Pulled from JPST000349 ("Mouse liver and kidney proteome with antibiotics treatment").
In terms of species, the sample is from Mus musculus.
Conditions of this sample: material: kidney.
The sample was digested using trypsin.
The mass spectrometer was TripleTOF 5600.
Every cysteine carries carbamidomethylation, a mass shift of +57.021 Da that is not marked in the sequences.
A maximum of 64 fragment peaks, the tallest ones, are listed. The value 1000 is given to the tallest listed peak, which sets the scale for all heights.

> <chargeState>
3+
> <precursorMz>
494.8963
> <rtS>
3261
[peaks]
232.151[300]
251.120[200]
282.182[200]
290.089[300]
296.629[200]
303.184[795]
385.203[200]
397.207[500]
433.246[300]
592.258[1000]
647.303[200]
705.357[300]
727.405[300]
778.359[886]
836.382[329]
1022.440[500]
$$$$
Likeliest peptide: YSPIADMLCEAGR
Assignment confidence: fairly high
Alternatives: n/a
Mods: only the fixed ones; Molecular formula: C62H99N17O21S2; Calculated monoisotopic mass: 1481.6643 Da; Bond coverage: 4 of 12; Protein: Peroxisomal bifunctional enzyme (Ehhadh, Q9DBM2); Protein's organism: Mus musculus; Observed mass: 1481.667 Da; Order taken from the database: Y1-I4, A5-D6, C9-R13
Matched peaks:
282.182 → internal PIA
296.629 → y5^2
397.207 → internal PIAD
592.258 → y5
647.303 → b6
778.359 → b7
836.382 → y7
1022.440 → y9